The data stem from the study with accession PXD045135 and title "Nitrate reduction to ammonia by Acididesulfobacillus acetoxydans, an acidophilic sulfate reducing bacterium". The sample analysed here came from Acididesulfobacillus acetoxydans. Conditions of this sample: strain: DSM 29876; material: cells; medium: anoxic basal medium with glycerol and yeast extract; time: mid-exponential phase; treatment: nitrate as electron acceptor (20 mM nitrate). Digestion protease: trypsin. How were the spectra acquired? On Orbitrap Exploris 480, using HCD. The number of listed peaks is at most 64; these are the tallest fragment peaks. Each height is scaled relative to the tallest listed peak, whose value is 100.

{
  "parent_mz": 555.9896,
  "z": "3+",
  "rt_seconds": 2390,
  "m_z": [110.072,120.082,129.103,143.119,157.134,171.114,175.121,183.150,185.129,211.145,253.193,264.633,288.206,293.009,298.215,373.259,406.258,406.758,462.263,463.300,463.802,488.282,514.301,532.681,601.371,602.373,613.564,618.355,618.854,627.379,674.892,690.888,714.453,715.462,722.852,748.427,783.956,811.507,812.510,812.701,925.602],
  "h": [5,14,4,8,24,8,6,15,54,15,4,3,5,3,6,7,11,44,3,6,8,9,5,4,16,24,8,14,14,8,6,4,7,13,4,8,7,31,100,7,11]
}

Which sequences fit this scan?
VAFLGGPLHFLPELR [firm]

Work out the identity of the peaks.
{"175.121": "y1", "288.206": "y2", "514.301": "y4", "627.379": "y5", "618.355": "y11++", "674.892": "y12++", "748.427": "y13++", "783.956": "y14++", "171.114": "b2", "488.282": "b5", "143.119": "a2", "110.072": "immonium H", "120.082": "immonium F", "618.854": "y11++ iso1"}
Looks chimeric with: ALLPILDVVR, charge 2, m/z 554.86; its peaks: b2 185.129, b3 298.215, y3 373.259, y5 601.371, y6 714.453, y7 811.507